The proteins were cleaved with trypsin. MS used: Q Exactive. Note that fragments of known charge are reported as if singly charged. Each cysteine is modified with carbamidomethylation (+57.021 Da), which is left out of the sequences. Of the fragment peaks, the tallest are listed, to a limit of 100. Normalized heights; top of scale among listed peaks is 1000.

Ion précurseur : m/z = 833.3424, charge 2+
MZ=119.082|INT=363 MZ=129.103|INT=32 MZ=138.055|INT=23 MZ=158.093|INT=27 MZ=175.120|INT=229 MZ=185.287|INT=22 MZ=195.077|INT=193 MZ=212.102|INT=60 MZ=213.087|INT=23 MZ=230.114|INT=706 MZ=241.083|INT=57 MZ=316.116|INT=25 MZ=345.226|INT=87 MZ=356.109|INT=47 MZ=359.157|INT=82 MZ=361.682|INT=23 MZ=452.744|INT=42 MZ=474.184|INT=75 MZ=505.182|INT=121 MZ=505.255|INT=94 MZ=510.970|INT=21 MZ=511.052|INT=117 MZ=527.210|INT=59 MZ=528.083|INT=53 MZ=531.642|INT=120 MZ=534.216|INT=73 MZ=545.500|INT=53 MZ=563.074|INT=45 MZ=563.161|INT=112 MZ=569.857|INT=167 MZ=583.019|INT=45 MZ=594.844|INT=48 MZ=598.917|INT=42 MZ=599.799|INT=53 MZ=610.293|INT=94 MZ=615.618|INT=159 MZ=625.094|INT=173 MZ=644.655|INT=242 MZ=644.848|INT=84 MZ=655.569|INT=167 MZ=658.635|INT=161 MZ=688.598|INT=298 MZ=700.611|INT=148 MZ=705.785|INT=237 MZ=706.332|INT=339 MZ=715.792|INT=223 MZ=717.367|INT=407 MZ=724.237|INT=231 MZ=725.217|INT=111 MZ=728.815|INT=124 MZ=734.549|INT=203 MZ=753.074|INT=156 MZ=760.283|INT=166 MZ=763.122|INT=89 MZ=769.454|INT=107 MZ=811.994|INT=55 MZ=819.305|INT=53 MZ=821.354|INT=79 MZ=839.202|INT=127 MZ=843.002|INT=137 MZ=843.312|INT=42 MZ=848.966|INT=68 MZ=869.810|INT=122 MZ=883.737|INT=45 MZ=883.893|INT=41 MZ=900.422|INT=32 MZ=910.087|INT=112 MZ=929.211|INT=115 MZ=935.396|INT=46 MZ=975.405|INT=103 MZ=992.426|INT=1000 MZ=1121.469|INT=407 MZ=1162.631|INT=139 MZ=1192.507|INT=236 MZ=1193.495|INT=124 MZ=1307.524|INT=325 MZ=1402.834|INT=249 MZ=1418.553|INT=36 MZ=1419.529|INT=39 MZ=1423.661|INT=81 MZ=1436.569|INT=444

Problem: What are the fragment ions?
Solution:
175.120  y1 +R
345.226  y3 +GL
505.255  y4 +C
706.332  y6 +SN
821.354  y7 +D
935.396  y8 +N
992.426  y9 +G
1121.469  y10 +E
1192.507  y11 +A
1307.524  y12 +D
1436.569  y13 +E
230.114  b2 +TQ
359.157  b3 +E
474.184  b4 +D
158.093  y1-NH3
975.405  y9-NH3
1418.553  y13-H2O
1419.529  y13-NH3
212.102  b2-H2O
213.087  b2-NH3
527.210  b5-H2O
316.116  internal EDA

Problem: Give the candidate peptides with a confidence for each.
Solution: TQEDAEGNDSNCGLR (99%)